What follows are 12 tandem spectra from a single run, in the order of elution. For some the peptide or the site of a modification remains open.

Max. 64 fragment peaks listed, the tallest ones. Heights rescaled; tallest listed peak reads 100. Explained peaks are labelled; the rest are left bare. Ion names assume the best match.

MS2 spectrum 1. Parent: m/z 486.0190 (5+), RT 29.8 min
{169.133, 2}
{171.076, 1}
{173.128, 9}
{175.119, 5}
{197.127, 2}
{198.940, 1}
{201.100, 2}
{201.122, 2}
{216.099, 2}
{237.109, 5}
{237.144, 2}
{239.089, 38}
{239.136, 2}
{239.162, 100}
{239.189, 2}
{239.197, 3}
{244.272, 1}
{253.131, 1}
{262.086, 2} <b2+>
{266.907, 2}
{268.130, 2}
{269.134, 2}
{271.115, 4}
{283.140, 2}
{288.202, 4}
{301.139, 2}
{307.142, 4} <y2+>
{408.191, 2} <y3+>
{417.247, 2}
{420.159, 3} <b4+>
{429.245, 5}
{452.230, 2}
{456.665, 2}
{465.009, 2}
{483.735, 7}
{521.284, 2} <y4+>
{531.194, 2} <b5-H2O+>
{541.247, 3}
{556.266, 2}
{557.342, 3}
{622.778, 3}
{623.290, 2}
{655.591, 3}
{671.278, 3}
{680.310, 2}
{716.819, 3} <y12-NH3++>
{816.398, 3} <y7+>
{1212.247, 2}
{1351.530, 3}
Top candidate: C(cam)TGTELSLDQC(cam)AHHGTHITC(cam)K (very likely, 90%)
Modifications: carbamidomethylation on C1, carbamidomethylation on C11 and carbamidomethylation on C20
Matched intensity: 8%
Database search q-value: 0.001
Protein match: Lysyl oxidase homolog 3 (LOXL3, P58215)
Taxon: Homo sapiens

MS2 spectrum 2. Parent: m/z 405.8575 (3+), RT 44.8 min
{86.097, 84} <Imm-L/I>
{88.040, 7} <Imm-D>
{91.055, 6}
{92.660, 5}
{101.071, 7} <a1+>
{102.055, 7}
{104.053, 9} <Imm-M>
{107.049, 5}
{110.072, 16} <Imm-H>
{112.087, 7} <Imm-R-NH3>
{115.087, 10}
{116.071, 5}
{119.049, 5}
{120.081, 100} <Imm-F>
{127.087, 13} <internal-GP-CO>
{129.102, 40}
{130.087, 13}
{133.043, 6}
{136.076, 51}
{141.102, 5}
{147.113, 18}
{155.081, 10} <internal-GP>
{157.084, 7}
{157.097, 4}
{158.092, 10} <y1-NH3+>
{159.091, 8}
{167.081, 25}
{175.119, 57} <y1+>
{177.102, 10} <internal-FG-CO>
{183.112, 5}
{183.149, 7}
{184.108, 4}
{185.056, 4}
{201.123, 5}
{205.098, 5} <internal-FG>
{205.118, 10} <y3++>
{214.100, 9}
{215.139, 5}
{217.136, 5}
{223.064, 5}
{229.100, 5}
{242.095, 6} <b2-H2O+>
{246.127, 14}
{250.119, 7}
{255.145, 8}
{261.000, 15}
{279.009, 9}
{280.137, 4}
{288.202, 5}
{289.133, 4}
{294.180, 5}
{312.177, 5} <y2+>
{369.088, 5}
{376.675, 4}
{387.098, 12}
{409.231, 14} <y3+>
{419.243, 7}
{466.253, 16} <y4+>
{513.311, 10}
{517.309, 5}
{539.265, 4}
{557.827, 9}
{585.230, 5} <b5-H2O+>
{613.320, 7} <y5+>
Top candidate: QMLDDFGPHR (near certain, 99%)
Modifications: none
Matched intensity: 50%
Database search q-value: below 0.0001
Protein match: Uroporphyrinogen decarboxylase (UROD, P06132)
Taxon: Homo sapiens

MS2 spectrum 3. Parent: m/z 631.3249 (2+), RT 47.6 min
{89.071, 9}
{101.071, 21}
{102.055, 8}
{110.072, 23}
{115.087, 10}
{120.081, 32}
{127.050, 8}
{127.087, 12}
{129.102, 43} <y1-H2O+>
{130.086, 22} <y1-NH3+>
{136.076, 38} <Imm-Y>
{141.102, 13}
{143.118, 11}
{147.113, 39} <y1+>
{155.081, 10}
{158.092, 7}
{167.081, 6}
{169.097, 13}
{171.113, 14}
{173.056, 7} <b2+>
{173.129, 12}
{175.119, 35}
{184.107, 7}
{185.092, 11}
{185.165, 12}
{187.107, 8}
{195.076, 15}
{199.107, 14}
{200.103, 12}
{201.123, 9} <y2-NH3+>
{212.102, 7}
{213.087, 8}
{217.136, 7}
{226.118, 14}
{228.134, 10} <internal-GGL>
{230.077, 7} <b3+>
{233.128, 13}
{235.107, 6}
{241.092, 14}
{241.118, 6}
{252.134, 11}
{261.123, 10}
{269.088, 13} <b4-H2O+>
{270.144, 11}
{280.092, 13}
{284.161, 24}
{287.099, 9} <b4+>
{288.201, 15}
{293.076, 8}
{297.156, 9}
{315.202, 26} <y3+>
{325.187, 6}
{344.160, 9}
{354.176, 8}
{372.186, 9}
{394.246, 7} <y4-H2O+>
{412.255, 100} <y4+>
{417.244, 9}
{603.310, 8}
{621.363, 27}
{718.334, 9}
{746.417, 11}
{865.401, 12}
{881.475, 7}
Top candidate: GDGGLYSSLPPAK (near certain, 99%)
Modifications: none
Matched intensity: 35%
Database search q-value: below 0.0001
Protein match: Tumor necrosis factor receptor superfamily member 16 (NGFR, P08138)
Taxon: Homo sapiens

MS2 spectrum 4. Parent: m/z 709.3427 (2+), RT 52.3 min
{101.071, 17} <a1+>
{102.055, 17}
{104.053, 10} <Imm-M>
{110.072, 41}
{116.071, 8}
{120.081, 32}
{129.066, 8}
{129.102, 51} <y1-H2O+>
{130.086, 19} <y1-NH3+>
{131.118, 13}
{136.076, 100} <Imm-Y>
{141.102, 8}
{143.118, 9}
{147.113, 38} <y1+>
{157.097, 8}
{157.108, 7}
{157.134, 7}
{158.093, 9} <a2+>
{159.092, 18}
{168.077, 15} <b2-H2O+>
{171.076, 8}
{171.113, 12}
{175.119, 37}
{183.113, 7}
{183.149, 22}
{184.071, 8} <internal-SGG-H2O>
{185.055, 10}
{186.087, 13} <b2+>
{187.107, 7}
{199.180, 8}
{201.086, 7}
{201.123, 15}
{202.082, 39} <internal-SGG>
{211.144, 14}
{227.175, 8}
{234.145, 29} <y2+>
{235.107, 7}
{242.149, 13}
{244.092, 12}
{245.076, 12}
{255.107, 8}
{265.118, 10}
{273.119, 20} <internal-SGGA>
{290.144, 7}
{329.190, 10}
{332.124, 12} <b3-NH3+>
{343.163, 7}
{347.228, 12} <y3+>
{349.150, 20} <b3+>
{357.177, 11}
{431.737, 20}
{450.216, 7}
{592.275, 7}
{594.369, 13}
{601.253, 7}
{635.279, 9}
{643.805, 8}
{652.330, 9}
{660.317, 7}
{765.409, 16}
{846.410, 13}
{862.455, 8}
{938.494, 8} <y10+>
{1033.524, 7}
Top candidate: QGYMSGGAGYVLSK (very likely, 90%)
Modifications: none
Matched intensity: 43%
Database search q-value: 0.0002
Protein match: Glycoprotein-N-acetylgalactosamine 3-beta-galactosyltransferase 1 (C1GALT1, Q9NS00)
Taxon: Homo sapiens

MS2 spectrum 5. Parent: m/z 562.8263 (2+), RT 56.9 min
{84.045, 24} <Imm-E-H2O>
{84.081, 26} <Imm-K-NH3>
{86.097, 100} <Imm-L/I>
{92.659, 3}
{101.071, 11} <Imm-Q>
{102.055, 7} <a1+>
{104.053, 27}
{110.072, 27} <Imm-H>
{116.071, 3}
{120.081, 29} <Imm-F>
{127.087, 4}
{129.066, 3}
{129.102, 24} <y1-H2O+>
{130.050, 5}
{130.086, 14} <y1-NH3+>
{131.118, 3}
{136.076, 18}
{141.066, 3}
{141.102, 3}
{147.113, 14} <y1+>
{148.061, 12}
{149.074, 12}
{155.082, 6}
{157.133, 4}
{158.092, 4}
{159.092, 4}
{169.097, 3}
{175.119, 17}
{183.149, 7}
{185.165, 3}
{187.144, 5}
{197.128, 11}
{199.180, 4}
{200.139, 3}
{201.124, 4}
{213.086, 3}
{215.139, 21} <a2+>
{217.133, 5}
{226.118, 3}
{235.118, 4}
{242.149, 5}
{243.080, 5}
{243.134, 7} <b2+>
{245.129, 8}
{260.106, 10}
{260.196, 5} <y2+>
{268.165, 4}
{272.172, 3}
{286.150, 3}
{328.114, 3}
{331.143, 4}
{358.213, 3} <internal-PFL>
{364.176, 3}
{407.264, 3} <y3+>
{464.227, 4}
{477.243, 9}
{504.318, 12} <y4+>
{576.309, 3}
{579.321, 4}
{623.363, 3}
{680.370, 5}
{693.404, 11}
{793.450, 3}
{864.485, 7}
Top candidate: ELLQHPFLK (near certain, 99%)
Modifications: none
Matched intensity: 54%
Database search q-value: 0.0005

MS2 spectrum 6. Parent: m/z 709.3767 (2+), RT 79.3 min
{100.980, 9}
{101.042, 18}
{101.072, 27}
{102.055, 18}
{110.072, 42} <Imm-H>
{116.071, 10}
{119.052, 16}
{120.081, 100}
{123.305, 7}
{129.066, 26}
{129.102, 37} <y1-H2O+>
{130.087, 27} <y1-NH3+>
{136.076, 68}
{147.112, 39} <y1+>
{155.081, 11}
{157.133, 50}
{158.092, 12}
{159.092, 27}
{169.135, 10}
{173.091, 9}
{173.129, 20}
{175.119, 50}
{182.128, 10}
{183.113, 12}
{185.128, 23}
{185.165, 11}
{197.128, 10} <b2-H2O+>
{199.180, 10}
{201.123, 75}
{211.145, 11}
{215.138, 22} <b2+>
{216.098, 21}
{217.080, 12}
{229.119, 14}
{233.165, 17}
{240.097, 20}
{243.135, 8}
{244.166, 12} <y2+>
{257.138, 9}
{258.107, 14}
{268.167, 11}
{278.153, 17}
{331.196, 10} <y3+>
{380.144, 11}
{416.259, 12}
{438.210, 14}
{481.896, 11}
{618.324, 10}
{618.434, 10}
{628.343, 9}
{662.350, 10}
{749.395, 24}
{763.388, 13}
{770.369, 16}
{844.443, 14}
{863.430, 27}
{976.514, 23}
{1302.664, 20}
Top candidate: TLNGVSSPPHPSPK (likely, 75%)
Another precursor seems to contribute: ALEQLNGFELAGR [z=2] - y1+ 175.119, b2+ 185.128, y4+ 416.259, y7+ 749.395, y8+ 863.430, y9+ 976.514

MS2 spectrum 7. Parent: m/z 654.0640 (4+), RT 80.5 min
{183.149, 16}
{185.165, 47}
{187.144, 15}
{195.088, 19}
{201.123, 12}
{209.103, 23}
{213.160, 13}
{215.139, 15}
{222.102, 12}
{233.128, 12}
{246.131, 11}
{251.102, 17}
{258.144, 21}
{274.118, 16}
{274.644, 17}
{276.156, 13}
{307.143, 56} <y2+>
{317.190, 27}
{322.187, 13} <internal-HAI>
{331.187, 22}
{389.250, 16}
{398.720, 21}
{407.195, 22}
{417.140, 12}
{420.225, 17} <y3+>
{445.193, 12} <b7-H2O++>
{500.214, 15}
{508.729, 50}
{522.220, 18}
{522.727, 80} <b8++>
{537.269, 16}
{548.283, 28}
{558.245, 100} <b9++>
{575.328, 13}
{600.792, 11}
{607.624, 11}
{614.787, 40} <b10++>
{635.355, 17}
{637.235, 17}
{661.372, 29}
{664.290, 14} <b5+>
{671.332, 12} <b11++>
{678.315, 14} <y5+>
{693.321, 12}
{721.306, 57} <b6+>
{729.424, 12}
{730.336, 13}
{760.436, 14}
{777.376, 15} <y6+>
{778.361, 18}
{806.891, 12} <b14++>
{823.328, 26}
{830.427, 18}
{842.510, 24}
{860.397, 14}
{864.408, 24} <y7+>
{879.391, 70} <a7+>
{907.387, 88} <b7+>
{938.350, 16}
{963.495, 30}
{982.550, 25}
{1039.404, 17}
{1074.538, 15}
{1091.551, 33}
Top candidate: RC(cam)EAFGWHAIIVDGHSVEELC(cam)K (near certain, 99%)
Modifications: carbamidomethylation on C2 and carbamidomethylation on C21
Matched intensity: 41%
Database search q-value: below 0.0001
Protein match: Transketolase (TKT, P29401)
Taxon: Homo sapiens

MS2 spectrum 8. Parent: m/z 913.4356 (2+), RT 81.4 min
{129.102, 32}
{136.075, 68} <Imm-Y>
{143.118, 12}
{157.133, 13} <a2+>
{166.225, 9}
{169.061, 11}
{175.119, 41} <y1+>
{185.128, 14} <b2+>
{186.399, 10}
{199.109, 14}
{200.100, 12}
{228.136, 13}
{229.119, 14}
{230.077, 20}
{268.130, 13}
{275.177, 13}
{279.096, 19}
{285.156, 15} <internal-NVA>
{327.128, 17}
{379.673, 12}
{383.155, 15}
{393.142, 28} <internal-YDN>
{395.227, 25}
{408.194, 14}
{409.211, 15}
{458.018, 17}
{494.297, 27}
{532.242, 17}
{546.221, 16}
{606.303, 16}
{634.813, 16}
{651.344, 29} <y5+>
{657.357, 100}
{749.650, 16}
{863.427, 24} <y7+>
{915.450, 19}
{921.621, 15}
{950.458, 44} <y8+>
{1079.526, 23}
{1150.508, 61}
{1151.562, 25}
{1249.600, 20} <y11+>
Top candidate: ALYDNVAESPDELSFR (very likely, 90%)
Modifications: none
Matched intensity: 31%
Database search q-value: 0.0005
Protein match: Breast cancer anti-estrogen resistance protein 1 (BCAR1, P56945)
Taxon: Homo sapiens

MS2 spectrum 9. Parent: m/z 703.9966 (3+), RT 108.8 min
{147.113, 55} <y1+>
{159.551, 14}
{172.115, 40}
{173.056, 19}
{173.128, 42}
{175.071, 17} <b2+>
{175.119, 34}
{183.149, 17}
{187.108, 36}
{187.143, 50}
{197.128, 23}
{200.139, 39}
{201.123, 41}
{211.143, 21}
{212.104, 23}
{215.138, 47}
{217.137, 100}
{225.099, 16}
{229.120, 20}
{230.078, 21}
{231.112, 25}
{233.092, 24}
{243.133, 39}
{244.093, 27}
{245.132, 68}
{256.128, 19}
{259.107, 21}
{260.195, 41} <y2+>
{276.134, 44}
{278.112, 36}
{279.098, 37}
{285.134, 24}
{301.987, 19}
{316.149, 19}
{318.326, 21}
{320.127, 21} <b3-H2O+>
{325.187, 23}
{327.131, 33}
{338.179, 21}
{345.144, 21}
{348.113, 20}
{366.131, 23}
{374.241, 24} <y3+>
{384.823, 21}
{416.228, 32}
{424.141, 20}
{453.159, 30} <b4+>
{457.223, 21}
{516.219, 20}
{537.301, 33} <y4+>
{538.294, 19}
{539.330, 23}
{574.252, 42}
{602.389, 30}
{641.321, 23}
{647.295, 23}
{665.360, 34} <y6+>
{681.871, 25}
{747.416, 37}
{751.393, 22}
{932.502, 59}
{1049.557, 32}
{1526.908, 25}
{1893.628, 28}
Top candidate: SSYDVFQLEFNDGAYNIK (very likely, 90%)
Modifications: none
Matched intensity: 13%
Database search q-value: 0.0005
Protein match: Fascin (FSCN1, Q16658)
Taxon: Homo sapiens

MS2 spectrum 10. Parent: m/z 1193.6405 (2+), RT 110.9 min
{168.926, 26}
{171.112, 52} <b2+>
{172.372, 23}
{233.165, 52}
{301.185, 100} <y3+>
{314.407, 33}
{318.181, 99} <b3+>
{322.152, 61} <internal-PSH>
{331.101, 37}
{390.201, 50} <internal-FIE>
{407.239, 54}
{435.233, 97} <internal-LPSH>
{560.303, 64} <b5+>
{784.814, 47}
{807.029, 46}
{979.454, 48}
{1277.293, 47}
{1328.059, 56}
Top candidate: AVFIELADTVNYTTLPSHIPGK (toss-up, 60%)

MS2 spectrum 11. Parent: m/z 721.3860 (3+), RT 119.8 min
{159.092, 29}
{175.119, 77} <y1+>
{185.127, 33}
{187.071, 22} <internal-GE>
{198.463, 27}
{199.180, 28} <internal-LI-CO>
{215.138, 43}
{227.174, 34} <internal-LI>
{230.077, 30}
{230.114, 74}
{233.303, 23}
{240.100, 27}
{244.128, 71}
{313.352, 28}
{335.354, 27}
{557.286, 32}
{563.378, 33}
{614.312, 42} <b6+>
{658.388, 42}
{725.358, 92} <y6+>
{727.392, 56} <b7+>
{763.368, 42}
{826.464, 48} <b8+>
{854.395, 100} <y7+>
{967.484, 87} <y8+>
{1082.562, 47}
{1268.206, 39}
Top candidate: GIKGEEIVQQLIENSTTFR (very likely, 90%)
Modifications: none
Matched intensity: 48%
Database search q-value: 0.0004
Protein match: tRNA (adenine(58)-N(1))-methyltransferase non-catalytic subunit TRM6 (TRMT6, Q9UJA5)
Taxon: Homo sapiens

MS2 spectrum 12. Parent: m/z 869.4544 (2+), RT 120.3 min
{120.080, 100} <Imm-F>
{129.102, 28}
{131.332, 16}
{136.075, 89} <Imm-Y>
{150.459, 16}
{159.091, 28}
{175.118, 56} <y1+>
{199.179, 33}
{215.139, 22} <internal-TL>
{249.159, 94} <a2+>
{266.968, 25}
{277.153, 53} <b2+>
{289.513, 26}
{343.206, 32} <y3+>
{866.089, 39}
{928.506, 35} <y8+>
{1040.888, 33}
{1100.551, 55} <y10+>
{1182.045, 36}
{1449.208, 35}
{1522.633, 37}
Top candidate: YIFTLGDIAQLC(cam)PAR (very likely, 90%)
Modifications: carbamidomethylation on C12
Matched intensity: 60%
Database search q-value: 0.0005
Protein match: Condensin-2 complex subunit D3 (NCAPD3, P42695)
Taxon: Homo sapiens

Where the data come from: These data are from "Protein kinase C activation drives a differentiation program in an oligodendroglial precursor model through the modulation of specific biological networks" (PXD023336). The sample was taken from Homo sapiens. The sample: strain: MO3.13 oligodendroglial cell line; material: cells; treatment: untreated control; medium: DMEM high glucose with 10% FBS. Enzyme used for proteolysis: trypsin. Spectra from Q Exactive, fragmentation method HCD.